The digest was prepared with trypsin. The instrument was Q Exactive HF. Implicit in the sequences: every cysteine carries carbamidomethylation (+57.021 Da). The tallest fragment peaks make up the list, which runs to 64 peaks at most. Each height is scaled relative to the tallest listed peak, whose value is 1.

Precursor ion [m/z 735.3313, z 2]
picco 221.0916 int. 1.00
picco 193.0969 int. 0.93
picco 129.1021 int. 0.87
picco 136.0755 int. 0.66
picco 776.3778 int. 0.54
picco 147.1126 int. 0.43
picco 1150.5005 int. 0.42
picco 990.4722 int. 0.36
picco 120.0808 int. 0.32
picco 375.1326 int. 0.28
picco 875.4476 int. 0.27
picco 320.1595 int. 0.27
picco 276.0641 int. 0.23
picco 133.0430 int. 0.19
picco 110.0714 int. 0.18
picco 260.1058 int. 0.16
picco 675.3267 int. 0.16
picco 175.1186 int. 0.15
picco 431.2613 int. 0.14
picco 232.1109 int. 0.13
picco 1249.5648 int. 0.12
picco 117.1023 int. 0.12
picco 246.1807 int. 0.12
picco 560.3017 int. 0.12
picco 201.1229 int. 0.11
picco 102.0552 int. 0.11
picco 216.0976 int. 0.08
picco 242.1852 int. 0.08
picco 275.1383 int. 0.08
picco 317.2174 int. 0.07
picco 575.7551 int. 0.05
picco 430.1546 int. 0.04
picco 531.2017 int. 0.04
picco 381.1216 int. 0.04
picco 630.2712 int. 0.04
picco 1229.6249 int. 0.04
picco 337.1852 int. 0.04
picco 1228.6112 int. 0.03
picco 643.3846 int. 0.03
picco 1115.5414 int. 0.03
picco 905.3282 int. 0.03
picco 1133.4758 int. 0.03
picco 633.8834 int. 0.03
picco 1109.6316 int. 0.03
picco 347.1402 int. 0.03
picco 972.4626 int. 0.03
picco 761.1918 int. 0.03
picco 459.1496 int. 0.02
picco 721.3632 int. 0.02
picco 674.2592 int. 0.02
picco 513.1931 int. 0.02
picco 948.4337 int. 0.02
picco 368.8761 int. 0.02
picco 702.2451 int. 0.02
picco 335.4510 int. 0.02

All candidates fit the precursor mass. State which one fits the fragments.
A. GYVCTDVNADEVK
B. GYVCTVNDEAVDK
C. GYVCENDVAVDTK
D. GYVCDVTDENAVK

D

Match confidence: high
Peak annotations:
y(1)	147.1126
y(2)	246.1807
y(3)	317.2174
y(4)	431.2613
y(5)	560.3017
y(6)	675.3267
y(7)	776.3778
y(8)	875.4476
y(9)	990.4722
y(10)	1150.5005
y(10)^2+	575.7551
y(11)	1249.5648
b(2)	221.0916
b(3)	320.1595
y(1)-H2O	129.1021
y(9)-H2O	972.4626
y(10)-NH3	1133.4758
a(2)	193.0969
internal VT	201.1229
internal VC-CO	232.1109
internal VC	260.1058
internal CD	276.0641
internal VCD	375.1326
internal DENA	430.1546
immonium E	102.0552
immonium C(cam)	133.0430
immonium Y	136.0755